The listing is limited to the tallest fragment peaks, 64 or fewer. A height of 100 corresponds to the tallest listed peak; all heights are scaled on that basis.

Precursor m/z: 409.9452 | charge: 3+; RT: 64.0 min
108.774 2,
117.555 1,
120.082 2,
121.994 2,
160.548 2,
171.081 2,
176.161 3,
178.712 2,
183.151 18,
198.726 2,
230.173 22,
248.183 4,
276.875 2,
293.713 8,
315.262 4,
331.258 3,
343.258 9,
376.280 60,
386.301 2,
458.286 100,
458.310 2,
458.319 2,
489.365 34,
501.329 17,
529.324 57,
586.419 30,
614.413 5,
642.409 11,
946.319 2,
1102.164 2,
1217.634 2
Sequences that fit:
  [TMT6plex]-IDAIPIK[TMT6plex] - low
  [TMT6plex]-LDAIPIK[TMT6plex] - low
The sequence fits with Ile and with Leu.
Precursor neutral mass: 1226.814 Da
Interpreted peaks (first sequence): 458.286: b2, 376.280: y1, 529.324: b3, 489.365: y2, 586.419: y3, 230.173: tag ion, 501.329: a3, 642.409: b4, 343.258: b1, 293.713: y3++, 614.413: p++, 315.262: a1

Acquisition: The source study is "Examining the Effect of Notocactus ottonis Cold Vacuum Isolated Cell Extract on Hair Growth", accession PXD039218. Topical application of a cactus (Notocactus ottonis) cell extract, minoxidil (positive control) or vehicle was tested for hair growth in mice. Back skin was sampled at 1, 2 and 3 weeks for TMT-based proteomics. Sample conditions: organism: Mus musculus; material: skin; treatment: vehicle (propylene glycol, ethanol, water); time: 1 week; fraction: 4. Protease for the digest: trypsin. Instrument: Q Exactive (fragmentation by HCD).